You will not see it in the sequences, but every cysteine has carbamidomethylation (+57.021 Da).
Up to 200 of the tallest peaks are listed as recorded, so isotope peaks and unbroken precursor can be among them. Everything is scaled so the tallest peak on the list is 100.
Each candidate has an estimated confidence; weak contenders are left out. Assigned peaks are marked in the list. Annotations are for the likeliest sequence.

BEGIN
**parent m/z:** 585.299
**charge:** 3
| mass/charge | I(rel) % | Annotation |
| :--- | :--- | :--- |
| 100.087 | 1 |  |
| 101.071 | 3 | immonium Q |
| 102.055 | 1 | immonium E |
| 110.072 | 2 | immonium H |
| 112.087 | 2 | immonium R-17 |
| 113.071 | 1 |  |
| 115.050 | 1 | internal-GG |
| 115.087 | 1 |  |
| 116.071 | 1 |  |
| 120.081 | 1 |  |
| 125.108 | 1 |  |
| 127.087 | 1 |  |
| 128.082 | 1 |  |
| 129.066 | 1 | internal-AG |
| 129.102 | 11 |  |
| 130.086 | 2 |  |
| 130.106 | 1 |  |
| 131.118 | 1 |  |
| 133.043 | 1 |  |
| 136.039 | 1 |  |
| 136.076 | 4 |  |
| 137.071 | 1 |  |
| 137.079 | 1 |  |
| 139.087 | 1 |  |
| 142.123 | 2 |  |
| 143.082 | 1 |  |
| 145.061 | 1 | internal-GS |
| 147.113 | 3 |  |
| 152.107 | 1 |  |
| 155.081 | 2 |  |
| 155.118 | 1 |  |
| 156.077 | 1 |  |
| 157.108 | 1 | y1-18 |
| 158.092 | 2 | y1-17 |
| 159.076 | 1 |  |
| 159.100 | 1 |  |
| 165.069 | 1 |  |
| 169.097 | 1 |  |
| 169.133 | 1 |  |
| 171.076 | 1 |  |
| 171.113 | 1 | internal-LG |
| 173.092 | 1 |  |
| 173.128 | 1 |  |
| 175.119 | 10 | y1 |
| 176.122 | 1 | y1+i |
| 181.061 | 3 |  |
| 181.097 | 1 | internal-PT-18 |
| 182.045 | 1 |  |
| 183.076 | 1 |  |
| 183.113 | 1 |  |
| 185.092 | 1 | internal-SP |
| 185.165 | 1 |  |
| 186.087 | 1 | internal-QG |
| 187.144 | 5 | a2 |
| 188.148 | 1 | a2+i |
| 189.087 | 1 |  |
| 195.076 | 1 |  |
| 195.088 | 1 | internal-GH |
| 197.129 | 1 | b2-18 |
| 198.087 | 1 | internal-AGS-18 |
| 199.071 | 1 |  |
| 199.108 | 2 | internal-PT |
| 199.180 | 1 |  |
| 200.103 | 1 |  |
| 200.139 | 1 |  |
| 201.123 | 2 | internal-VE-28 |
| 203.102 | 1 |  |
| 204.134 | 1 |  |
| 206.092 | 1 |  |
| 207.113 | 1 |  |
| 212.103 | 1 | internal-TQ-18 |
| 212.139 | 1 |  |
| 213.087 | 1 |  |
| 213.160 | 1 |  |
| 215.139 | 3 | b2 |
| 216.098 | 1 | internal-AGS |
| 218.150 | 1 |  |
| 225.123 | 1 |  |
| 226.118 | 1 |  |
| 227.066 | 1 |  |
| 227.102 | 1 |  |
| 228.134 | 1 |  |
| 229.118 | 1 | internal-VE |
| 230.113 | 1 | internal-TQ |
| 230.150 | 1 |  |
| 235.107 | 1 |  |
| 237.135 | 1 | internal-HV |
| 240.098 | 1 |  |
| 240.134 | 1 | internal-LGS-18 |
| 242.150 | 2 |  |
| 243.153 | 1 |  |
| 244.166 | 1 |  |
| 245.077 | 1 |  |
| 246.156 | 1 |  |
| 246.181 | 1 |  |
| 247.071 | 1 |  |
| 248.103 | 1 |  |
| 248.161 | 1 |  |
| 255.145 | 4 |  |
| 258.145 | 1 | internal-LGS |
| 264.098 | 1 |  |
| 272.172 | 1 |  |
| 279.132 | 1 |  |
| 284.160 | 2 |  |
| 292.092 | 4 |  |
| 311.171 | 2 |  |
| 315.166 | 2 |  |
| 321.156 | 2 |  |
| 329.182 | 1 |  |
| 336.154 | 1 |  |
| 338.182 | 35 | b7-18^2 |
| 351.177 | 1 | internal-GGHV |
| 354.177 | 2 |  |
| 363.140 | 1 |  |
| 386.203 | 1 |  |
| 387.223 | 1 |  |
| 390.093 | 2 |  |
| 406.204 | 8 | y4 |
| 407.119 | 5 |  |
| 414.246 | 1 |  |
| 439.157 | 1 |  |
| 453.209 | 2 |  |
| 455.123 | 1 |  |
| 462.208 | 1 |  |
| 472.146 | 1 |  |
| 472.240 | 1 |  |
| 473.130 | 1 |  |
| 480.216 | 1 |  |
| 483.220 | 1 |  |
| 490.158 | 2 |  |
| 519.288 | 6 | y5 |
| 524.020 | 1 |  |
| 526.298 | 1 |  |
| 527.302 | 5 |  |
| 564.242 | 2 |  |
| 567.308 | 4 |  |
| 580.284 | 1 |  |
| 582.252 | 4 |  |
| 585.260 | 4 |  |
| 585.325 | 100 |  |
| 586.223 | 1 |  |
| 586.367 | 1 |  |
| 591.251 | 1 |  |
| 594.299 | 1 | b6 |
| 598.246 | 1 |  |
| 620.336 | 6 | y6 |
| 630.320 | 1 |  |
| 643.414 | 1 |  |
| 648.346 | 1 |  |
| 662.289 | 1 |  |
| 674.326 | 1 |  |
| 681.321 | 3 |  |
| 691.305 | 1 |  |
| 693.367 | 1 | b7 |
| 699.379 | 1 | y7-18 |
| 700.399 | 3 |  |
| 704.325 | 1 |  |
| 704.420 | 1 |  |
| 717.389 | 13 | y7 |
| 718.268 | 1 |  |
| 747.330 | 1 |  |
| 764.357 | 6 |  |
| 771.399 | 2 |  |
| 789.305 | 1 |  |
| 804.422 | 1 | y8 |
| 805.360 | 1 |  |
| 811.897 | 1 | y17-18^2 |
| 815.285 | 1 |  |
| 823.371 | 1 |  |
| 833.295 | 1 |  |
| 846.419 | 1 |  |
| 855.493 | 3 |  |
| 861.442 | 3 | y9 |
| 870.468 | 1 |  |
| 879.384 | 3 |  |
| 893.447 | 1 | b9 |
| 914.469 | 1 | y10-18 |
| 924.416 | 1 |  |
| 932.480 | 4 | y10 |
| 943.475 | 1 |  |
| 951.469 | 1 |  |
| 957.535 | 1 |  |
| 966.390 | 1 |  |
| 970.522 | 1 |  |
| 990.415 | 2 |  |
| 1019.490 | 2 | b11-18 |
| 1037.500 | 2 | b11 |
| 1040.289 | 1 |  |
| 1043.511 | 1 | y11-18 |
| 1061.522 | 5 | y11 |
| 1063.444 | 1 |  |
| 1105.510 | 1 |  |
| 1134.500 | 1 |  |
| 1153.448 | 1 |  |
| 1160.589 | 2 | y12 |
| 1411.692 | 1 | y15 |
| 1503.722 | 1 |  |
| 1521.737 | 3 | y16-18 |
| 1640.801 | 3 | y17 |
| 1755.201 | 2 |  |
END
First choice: LTQGGHVEAGSPTLGSSR
ID confidence: very strong, 99%
Lower-ranked matches: nothing close
Explained intensity: 34% | Bonds covered: 13 of 17 | Order not shown by the fragments: G4-H6, G15-S17

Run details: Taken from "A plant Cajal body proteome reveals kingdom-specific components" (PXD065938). The biological source of the sample is Nicotiana benthamiana. Conditions of this sample: material: leaf; extract: streptavidin-enriched biotinylated proteins; treatment: biotin labelling; method: Q Exactive HF, top7; pooled peak list. Proteins were cut into peptides with trypsin. Peaks come from MaxQuant's processed lists, in which most multiply charged fragments are given as 1+.